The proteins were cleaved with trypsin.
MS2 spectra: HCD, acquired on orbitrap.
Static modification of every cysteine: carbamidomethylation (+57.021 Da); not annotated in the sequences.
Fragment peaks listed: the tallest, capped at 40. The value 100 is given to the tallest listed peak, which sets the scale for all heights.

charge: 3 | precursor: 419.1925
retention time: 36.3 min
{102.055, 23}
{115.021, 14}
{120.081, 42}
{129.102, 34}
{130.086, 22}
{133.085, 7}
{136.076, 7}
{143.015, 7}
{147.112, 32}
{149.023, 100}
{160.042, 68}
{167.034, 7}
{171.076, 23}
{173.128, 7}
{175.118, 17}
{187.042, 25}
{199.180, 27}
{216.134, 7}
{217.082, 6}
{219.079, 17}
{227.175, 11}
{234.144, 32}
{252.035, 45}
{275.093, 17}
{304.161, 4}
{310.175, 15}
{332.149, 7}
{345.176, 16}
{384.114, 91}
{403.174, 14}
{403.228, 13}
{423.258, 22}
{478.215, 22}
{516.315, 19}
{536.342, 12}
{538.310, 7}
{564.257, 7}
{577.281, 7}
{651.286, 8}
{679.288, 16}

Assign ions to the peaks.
[(147.112, "y1 +K"), (234.144, "y2 +S"), (478.215, "y4 +DQ(deam)"), (577.281, "y5 +V"), (403.174, "b3 +DMR"), (679.288, "b5 +FE"), (129.102, "y1-H2O"), (130.086, "y1-NH3"), (216.134, "y2-H2O"), (345.176, "y3-H2O"), (219.079, "a2"), (651.286, "a5"), (564.257, "internal MRFE"), (102.055, "imm. E"), (120.081, "imm. F")]

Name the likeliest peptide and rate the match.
{"DMRFEVDQ(deam)SK": "98%"}

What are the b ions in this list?
b3 and b5.

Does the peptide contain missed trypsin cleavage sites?
1 (after R3).